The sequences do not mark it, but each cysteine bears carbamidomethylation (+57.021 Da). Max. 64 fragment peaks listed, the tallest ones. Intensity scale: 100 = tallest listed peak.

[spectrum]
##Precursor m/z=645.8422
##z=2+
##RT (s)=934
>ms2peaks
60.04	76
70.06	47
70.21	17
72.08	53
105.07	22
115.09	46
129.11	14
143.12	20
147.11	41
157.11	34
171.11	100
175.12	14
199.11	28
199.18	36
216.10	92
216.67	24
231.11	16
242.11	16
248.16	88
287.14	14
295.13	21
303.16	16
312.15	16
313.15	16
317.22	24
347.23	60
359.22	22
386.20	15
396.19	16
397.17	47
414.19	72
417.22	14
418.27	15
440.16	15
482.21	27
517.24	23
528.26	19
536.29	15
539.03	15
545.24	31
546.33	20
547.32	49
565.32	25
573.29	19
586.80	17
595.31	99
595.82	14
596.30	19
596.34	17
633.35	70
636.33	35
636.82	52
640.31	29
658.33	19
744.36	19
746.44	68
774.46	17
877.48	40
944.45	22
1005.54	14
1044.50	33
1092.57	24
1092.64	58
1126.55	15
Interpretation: TPSQMLSGAAVTK - 0.99
Chemical formula: C54H95N15O19S
Calculated mass: 1289.6649 Da
Share of listed intensity explained: 53%
Bonds covered: 10 of 12
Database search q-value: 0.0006
Precursor neutral mass: 1289.670 Da
Residues the ladder does not order: G8-A10
Explained peaks:
147.11: y1
248.16: y2
347.23: y3
546.33: y6
633.35: y7
746.44: y8
877.48: y9
1005.54: y10
1092.57: y11
595.31: y12(2+)
199.11: b2
414.19: b4
545.24: b5
944.45: b10
586.80: y12-NH3(2+)
396.19: b4-H2O
397.17: b4-NH3
640.31: b6-H2O
1126.55: b12-H2O
171.11: a2
287.14: SGAA internal
313.15: PSQ internal
60.04: imm S
70.06: imm P
72.08: imm V

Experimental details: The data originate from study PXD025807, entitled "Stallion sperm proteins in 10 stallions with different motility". Sample organism: Equus caballus. Conditions of this sample: material: spermatozoa; method: reversed-phase UHPLC, positive ESI, Q-TOF, auto MS/MS, label-free. Digest: trypsin. Fragmentation type: CID.